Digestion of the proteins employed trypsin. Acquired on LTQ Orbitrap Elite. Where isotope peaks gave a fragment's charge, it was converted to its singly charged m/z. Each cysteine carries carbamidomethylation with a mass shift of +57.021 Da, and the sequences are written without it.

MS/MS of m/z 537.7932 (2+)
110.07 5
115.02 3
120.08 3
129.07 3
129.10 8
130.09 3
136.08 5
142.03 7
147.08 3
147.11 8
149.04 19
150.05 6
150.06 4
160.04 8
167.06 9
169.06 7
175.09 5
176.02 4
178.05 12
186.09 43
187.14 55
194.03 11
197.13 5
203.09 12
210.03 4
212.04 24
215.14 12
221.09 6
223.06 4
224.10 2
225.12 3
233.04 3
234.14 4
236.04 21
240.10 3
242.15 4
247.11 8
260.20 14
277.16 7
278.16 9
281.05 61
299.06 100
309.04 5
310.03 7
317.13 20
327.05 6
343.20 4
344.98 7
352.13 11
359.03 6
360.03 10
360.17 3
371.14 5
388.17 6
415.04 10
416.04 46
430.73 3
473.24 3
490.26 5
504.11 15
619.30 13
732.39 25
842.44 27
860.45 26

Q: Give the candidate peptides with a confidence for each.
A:
  TLQLEQQSK 99%

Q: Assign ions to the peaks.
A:
147.11: y1
234.14: y2
490.26: y4
619.30: y5
732.39: y6
860.45: y7
430.73: y7^2
215.14: b2
343.20: b3
129.10: y1-18
130.09: y1-17
473.24: y4-17
842.44: y7-18
197.13: b2-18
187.14: a2